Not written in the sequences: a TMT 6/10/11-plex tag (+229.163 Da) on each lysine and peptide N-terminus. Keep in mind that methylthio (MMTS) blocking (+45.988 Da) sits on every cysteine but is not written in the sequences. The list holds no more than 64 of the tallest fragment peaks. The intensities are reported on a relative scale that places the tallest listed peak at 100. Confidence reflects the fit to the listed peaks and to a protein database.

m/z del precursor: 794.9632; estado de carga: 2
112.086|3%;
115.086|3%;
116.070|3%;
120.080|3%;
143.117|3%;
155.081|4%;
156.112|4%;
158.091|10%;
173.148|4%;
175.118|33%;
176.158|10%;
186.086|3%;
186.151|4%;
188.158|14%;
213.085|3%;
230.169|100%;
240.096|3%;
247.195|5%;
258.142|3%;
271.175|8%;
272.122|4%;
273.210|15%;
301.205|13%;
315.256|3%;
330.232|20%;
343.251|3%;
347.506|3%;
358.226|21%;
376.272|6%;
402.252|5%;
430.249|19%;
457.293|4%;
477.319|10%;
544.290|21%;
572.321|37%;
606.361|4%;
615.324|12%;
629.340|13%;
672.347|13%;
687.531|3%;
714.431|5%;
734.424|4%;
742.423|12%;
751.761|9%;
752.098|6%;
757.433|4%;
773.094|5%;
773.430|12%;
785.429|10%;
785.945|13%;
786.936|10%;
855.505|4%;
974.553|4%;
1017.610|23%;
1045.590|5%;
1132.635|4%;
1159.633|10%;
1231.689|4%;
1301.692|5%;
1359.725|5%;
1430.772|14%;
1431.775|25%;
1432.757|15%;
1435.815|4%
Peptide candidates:
1. QVDGLIQETK (very strong, 99%)
PTMs: only the fixed ones
Chemical formula: C64[13C]8H123N15[15N]2O22
Precursor error: -7.5 ppm
Explained intensity: 42%
Observed mass: 1587.912 Da
Order not fixed by the main ion series: none
Identified fragments: {"230.169": "whole tag", "572.321": "b3", "1017.610": "y7", "358.226": "b1", "330.232": "a1", "629.340": "b4", "742.423": "b5", "477.319": "y2", "376.272": "y1", "714.431": "a5", "1132.635": "y8", "1231.689": "y9", "734.424": "y4", "606.361": "y3", "855.505": "b6", "457.293": "b2", "272.122": "int. VDG"}

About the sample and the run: The study covers Mus musculus and Rattus norvegicus. Digestion: trypsin. MS used: Q Exactive HF.